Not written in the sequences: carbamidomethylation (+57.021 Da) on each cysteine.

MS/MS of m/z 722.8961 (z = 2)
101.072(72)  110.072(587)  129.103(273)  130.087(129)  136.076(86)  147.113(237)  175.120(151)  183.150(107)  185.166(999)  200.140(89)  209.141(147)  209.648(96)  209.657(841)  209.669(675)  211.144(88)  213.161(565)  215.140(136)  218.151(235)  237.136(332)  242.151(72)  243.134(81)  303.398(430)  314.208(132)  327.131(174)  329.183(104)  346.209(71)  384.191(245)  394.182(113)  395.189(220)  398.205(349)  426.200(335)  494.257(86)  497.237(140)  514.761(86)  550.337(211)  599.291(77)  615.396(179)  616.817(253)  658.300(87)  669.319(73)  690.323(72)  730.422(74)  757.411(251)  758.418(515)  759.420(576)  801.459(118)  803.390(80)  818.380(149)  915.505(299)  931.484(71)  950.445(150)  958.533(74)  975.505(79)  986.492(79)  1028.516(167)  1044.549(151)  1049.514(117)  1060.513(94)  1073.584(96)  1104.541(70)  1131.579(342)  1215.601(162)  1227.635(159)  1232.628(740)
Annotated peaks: y1 +K = 147.113, y2 +A = 218.151, y3 +Q = 346.209, y5 +RI = 615.396, y6 +N[+0.9840] = 730.422, y7 +A = 801.459, y8 +N = 915.505, y9 +E = 1044.549, y10 +S = 1131.579, y11 +T = 1232.628, y11(2+) = 616.817, b2 +VI = 213.161, b3 +T = 314.208, b9 = 986.492, b11 +IQ = 1227.635, y1-H2O = 129.103, y1-NH3 = 130.087, y2-H2O = 200.140, y3-NH3 = 329.183, y11-NH3 = 1215.601, a2 = 185.166, Q immonium = 101.072
Call: VITSENAN[+0.9840]RIQAK
Chance of being right: 99%
Modified residues: deamidation on N8
Calculated monoisotopic mass: 1443.7682 Da
Share of listed intensity explained: 39%
Bond coverage: 11 of 12
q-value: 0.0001
From protein: Glutamate dehydrogenase, mitochondrial (Gdh, P54385)
Location: 379-391
Organism: Drosophila melanogaster
Measured neutral mass: 1443.778 Da
Order not fixed by the main ion series: V1-I2

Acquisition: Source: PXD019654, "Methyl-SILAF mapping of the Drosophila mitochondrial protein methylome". The sample under study is from Drosophila melanogaster. Digested with trypsin. Fragmentation | HCD.